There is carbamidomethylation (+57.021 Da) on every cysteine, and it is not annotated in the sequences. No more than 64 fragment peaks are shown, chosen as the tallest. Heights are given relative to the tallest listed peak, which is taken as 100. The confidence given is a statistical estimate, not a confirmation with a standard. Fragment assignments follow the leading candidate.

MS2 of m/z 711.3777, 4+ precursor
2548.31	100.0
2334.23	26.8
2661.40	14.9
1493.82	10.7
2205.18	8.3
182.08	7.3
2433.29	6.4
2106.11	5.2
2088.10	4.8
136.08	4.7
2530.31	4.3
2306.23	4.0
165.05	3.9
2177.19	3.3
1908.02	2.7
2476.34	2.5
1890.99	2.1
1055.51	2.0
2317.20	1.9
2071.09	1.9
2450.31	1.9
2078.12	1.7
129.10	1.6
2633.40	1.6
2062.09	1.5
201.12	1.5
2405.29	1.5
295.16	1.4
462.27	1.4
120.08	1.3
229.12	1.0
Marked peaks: 182.08 (y1), 295.16 (y2), 1493.82 (b12), 1908.02 (b16), 2106.11 (b18), 2205.18 (b19), 2334.23 (b20), 2433.29 (b21), 2548.31 (b22), 2661.40 (b23), 1890.99 (b16-17), 2088.10 (b18-18), 2317.20 (b20-17), 2530.31 (b22-18), 2078.12 (a18), 2177.19 (a19), 2306.23 (a20), 2405.29 (a21), 2633.40 (a23), 201.12 (int. TV), 229.12 (int. VE), 120.08 (imm F), 136.08 (imm Y)
Best candidate: [+42.0106]-SILRIHAREIFDSRGNPTVEVDLY - good
Modifications: acetylation on the N-terminus | Precursor error: +1.5 ppm | Backbone bonds with an ion: 8 of 23 | Residues whose order the peaks leave open: S1-D12, S13-N16, P17-T18

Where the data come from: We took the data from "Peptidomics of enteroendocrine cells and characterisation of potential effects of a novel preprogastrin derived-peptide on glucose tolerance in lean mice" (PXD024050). The sample was obtained from Mus musculus. Which protease was used? None; the peptides were measured undigested. Measured on Q Exactive.